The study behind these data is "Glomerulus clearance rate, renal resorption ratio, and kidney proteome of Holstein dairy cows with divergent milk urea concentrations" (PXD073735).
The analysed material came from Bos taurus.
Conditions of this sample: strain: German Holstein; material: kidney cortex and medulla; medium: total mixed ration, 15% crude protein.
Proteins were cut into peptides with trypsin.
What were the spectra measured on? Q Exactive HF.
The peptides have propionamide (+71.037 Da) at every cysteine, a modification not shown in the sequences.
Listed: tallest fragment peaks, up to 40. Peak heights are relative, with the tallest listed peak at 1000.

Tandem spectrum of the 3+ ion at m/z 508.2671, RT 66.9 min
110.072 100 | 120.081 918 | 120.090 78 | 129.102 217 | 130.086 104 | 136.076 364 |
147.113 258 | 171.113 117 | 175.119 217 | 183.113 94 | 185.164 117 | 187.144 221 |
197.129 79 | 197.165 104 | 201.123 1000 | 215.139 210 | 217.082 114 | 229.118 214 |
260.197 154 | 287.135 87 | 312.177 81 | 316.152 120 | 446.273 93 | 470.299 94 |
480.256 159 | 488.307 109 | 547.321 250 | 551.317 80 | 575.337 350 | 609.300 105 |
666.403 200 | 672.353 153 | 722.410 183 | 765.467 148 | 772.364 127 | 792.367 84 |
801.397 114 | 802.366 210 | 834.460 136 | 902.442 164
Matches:
1. KLDISDEFSEVIK - 90%
Theoretical neutral mass: 1521.7926 Da
Bond coverage: 7 of 12
Observed mass: 1521.779 Da
Order not fixed by the main ion series: K1-I4, S5-D6, E10-V11
Peak labels:
110.072 100 <unassigned> | 120.081 918 <imm F> | 120.090 78 <unassigned> | 129.102 217 <y1-H2O> | 130.086 104 <y1-NH3> | 136.076 364 <unassigned> |
147.113 258 <y1> | 171.113 117 <unassigned> | 175.119 217 <unassigned> | 183.113 94 <unassigned> | 185.164 117 <unassigned> | 187.144 221 <unassigned> |
197.129 79 <unassigned> | 197.165 104 <unassigned> | 201.123 1000 <unassigned> | 215.139 210 <unassigned> | 217.082 114 <unassigned> | 229.118 214 <unassigned> |
260.197 154 <y2> | 287.135 87 <unassigned> | 312.177 81 <unassigned> | 316.152 120 <internal-DIS> | 446.273 93 <unassigned> | 470.299 94 <b4> |
480.256 159 <unassigned> | 488.307 109 <y4> | 547.321 250 <unassigned> | 551.317 80 <unassigned> | 575.337 350 <y5> | 609.300 105 <unassigned> |
666.403 200 <unassigned> | 672.353 153 <b6> | 722.410 183 <y6> | 765.467 148 <unassigned> | 772.364 127 <unassigned> | 792.367 84 <unassigned> |
801.397 114 <b7> | 802.366 210 <unassigned> | 834.460 136 <unassigned> | 902.442 164 <unassigned>